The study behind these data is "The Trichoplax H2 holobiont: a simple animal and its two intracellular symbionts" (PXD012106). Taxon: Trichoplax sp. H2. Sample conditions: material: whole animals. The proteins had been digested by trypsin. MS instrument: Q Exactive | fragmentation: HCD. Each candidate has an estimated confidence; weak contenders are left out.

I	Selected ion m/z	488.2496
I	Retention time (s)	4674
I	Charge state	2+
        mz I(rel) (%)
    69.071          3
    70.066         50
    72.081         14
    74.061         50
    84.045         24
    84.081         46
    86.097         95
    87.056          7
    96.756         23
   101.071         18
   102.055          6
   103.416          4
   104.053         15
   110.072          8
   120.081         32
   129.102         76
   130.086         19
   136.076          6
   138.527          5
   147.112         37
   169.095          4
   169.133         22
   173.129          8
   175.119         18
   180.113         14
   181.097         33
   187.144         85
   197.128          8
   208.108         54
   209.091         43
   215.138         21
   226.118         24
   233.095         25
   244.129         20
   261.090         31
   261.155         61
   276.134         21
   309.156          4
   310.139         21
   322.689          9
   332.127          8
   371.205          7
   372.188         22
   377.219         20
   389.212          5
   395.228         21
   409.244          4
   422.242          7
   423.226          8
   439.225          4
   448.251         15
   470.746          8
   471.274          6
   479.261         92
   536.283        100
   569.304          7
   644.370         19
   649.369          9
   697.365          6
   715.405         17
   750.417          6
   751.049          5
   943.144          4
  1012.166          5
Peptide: MEAPVVSSR, very likely, 95%
Monoisotopic mass: 974.4855 Da
Mass error: -0.9 ppm
Explained intensity: 17%
Bonds covered: 4 of 8
Order taken from the database: M1-E2, P4-V5, V6-S8
Assigned peaks:
70.07 imm P
72.08 imm V
84.05 imm E-H2O
102.06 imm E
104.05 imm M
175.12 y(1)
233.10 a(2)
261.09 b(2)
322.69 y(6)++
332.13 b(3)
448.25 y(4)
644.37 y(6)
715.41 y(7)